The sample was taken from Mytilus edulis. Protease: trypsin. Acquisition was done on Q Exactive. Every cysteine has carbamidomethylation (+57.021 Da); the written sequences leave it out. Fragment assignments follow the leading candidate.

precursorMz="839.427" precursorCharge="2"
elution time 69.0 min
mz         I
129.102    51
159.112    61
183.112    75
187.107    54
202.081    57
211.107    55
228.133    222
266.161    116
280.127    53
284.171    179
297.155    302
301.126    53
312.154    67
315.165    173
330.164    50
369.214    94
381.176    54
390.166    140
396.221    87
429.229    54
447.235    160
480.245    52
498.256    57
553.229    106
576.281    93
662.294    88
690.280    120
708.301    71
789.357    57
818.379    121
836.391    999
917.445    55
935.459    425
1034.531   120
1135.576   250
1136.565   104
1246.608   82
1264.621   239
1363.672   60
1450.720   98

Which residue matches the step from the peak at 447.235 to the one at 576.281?
The residue matching the gap of 129.046 is glutamate (E), residue mass 129.043.

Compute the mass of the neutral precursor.
1676.839 Da, where the mass equals 2 times (m/z − 1.00728).

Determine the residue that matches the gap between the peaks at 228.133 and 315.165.
Measured gap 87.032 versus residue mass 87.032: a match to serine (S).

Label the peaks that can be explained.
284.171  y2
447.235  y3
576.281  y4
836.391  y6
935.459  y7
1034.531  y8
1135.576  y9
1264.621  y10
1450.720  y12
228.133  b2
315.165  b3
129.102  y1-18
266.161  y2-18
818.379  y6-18
917.445  y7-18
1246.608  y10-18
211.107  b2-17
297.155  b3-18
396.221  b4-18
159.112  internal SV-28
187.107  internal SV
202.081  internal NS
301.126  internal YH
312.154  internal VET-18
330.164  internal VET
390.166  internal PYE
553.229  internal PYEY

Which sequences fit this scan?
1. LNSVETVVPYEYHK - 99%

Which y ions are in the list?
y2, y3, y4, y6, y7, y8, y9, y10 and y12.

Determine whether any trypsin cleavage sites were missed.
No missed sites.

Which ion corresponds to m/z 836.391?
That peak, m/z 836.391, is y6: the last 6 residues (PYEYHK), charge 1+.